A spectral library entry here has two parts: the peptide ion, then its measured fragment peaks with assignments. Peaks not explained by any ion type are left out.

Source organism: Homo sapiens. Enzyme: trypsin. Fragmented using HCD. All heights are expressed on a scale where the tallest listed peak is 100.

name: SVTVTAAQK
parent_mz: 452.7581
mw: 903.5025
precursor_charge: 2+
mz_values: [101.07, 129.10, 130.09, 147.11, 159.11, 173.09, 173.13, 187.11, 201.12, 244.13, 257.16, 258.14, 270.15, 275.17, 284.16, 288.16, 302.17, 346.21, 350.70, 359.71, 369.21, 372.19, 373.21, 400.24, 417.25, 443.75, 518.29, 617.36, 700.40, 701.39, 718.41]
intensity_values: [2, 4, 2, 4, 100, 2, 15, 27, 10, 2, 2, 3, 6, 5, 1, 6, 2, 6, 5, 1, 3, 2, 1, 2, 6, 8, 38, 18, 2, 2, 85]
annotation: ["imm Q", "y1-H2O", "y1-NH3", "y1", "a2", "int. TA", "int. VT-CO", "b2", "int. VT", "int. TAA", "y2-H2O", "y2-NH3", "b3-H2O", "y2", "int. TVT-H2O", "b3", "int. TVT", "y3", "y7-H2O(2+)", "y7(2+)", "b4-H2O", "int. TAAQ", "int. TVTA", "y8-H2O(2+)", "y4", "precursor-H2O(2+)", "y5", "y6", "y7-H2O", "y7-NH3", "y7"]
P(correct): 99%

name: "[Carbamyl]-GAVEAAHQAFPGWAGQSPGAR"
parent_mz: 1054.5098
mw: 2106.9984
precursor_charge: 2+
mz_values: [172.07, 175.12, 209.10, 229.12, 243.14, 266.12, 271.14, 337.16, 400.18, 400.23, 408.20, 471.22, 484.23, 487.26, 542.27, 651.32, 672.34, 679.32, 743.38, 783.88, 807.38, 861.39, 878.41, 986.49, 997.48, 1025.49, 1066.51, 1083.53, 1213.60, 1230.60, 1301.64, 1412.68, 1429.71, 1566.76, 1708.84, 1837.87]
intensity_values: [11, 5, 5, 4, 12, 16, 33, 12, 32, 21, 5, 30, 4, 9, 4, 4, 14, 16, 12, 5, 16, 4, 19, 9, 4, 9, 9, 100, 4, 25, 45, 10, 30, 18, 4, 3]
annotation: ["b2", "y1", "int. AH", "int. VE", "a3", "int. HQ", "b3", "int. AHQ", "b4", "y4", "int. AAHQ", "b5", "int. HQAF", "y5", "b6", "y13(2+)", "y7", "b7", "y8", "y15(2+)", "b8", "b9-NH3", "b9", "y10", "a10", "b10", "y11-NH3", "y11", "y12-NH3", "y12", "y13", "y14-NH3", "y14", "y15", "y17", "y18"]
P(correct): 99%

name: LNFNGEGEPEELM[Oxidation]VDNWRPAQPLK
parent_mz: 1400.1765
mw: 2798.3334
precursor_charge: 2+
mz_values: [120.08, 147.11, 211.11, 228.13, 262.12, 319.14, 356.15, 357.25, 375.20, 448.18, 469.23, 546.27, 653.40, 809.50, 844.34, 861.36, 969.98, 995.57, 1109.62, 1224.64, 1323.70, 1406.75, 1874.97, 1938.98]
intensity_values: [12, 17, 16, 37, 25, 9, 9, 60, 8, 12, 13, 12, 42, 29, 17, 14, 18, 9, 73, 29, 24, 34, 100, 42]
annotation: ["imm F", "y1", "b2-NH3", "b2", "int. NF", "int. FNG", "int. EPE", "y3", "b3", "int. FNGE", "int. PEEL", "b5", "y6", "y7", "b8-NH3", "b8", "y16(2+)", "y8", "y9", "y10", "y11", "y12-CH4SO", "y16-CH4SO", "y16"]
P(correct): 99%